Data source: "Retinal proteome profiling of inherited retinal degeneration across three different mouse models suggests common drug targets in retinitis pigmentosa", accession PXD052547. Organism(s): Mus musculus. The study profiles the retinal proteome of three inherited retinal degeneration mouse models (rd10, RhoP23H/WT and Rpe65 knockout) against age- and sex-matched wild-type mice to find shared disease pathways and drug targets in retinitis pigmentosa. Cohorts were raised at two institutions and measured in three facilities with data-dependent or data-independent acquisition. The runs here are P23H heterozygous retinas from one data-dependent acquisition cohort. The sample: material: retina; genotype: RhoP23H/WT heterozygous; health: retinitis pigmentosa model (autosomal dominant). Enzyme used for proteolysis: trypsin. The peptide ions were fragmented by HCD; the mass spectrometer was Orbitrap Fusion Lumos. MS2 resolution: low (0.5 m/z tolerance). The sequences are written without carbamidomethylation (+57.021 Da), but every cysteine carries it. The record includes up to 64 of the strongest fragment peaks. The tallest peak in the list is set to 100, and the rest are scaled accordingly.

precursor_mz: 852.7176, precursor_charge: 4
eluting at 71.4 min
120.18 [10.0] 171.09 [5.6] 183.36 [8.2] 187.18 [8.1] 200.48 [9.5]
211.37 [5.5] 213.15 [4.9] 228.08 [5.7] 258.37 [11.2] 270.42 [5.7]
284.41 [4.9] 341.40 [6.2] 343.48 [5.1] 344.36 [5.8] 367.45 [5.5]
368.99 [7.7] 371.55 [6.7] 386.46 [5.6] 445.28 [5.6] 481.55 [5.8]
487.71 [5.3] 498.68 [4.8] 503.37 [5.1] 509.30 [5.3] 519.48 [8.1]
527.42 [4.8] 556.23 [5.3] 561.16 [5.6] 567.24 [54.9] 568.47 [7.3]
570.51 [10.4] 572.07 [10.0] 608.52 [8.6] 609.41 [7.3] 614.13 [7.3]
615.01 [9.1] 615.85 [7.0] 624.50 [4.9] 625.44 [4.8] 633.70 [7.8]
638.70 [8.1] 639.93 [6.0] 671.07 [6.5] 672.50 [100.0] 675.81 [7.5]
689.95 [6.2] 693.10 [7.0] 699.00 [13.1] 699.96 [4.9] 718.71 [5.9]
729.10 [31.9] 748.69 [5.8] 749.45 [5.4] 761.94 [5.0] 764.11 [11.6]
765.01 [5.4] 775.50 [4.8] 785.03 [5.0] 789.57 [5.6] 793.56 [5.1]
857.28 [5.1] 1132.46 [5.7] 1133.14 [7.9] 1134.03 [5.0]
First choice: none found
Observed mass: 3406.841 Da